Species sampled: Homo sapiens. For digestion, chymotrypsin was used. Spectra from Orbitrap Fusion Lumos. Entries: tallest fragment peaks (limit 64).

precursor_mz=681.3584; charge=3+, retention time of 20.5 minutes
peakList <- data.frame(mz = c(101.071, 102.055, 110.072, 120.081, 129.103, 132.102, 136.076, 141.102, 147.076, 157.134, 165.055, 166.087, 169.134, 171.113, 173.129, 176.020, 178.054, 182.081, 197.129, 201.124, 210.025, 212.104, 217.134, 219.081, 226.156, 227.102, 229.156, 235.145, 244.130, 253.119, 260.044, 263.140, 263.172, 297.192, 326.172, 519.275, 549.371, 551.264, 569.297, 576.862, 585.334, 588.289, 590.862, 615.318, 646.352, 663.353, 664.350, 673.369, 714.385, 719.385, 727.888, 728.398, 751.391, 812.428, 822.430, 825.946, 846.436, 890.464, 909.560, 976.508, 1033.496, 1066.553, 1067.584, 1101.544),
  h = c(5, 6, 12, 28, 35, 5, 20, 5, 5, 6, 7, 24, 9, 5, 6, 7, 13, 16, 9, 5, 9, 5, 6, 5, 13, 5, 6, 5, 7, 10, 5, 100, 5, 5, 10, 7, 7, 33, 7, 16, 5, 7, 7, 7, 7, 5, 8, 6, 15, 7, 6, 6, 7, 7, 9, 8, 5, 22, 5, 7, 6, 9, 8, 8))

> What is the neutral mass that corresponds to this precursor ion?
Neutral mass = 3 × (m/z − 1.00728) = 2041.053 Da.

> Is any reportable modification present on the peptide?
Modifications to report: none.

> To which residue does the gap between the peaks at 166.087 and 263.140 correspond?
The residue mass of proline (P) is 97.053, which matches the gap of 97.053.

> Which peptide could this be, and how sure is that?
APKHKEMPFPKYPVEPF
Est. probability: 0.99

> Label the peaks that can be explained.
y2 263.140, immonium F 120.081, y1 166.087, b15++ 890.464, immonium Y 136.076, internal-PKYPVE 714.385, internal-PK 226.156, immonium H 110.072, internal-PVE 326.172, b7 822.430, b9 1066.553, internal-PV-CO 169.134, internal-PV 197.129, b14++ 825.946, internal-PKHKEM 751.391, b11++ 646.352, y8 976.508, immonium E 102.055, b12++ 727.888, internal-EP 227.102, a2 141.102, b3 297.192